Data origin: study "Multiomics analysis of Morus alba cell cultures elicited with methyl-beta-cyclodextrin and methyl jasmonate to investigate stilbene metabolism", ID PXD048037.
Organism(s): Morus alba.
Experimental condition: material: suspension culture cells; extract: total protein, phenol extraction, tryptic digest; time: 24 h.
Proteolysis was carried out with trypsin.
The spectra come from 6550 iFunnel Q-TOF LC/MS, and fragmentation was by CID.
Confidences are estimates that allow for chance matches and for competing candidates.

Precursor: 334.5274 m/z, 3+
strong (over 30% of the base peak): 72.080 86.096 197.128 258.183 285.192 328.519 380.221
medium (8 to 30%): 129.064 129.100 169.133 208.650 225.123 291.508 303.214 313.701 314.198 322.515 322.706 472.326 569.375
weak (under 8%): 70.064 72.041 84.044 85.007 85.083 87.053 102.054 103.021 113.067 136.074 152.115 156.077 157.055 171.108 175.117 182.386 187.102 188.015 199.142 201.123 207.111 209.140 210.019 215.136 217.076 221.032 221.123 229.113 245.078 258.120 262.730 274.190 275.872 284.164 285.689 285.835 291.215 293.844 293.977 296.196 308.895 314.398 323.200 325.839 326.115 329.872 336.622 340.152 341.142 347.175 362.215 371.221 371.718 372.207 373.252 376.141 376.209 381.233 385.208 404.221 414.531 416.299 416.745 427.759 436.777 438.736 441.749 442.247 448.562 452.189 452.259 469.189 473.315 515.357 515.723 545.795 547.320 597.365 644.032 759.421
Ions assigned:
mz,ion
175.12,y1
303.21,y2
416.30,y3
208.65,y3++
515.36,y4
258.18,y4++
322.71,y5++
759.42,y6
380.22,y6++
291.51,y7+++
313.70,y5-H2O++
314.20,y5-NH3++
371.22,y6-H2O++
427.76,y7-H2O++
225.12,b2-H2O
340.15,b3-H2O
469.19,b4-H2O
102.05,a1
215.14,a2
328.52,p-H2O+++
72.08,immonium V
84.04,immonium E-H2O
86.10,immonium L/I
Candidate: EIDEVIKR (firm)
Elemental formula: C43H76N12O15; Calculated monoisotopic mass: 1000.5553 Da; Error: +5.0 ppm; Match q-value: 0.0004; Protein match: aldehyde dehydrogenase (NAD(+)) (L484_014994, W9RMT5); Protein positions: 457-464; Neutral mass: 1000.560 Da; Order not fixed by the main ion series: none